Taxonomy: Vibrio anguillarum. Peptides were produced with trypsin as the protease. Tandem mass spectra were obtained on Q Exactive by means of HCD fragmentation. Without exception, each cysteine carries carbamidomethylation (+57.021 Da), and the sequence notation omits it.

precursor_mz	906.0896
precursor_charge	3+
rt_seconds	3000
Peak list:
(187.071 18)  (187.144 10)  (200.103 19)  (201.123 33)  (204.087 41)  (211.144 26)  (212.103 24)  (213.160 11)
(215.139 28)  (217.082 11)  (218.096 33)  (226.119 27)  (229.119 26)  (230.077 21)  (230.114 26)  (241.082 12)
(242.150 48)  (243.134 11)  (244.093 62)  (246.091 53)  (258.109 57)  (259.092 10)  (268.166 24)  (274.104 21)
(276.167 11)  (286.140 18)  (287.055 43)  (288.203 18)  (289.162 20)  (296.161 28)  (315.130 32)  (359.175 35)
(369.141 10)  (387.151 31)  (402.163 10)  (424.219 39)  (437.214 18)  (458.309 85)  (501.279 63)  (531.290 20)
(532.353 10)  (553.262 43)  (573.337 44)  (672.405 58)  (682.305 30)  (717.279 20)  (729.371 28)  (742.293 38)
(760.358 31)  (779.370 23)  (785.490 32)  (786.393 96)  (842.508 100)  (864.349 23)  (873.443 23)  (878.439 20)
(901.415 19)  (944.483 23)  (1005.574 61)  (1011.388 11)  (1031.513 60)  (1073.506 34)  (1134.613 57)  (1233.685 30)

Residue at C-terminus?
Arginine, written R.

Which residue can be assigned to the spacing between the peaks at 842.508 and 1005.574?
With a residue mass of 163.063, tyrosine (Y) matches the gap of 163.066.

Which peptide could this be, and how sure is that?
1. DTDRDNFM[Oxidation]SADQAVEYGLVDAVLR	99%

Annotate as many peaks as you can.
217.08,b2+
274.10,internal SAD
286.14,internal VDA
288.20,y2+
315.13,internal ADQ
402.16,internal SADQ
458.31,y4+
573.34,y5+
672.41,y6+
717.28,b6+
742.29,b13++
785.49,y7+
842.51,y8+
864.35,b7+
1005.57,y9+
1011.39,b8+
1134.61,y10+
1233.69,y11+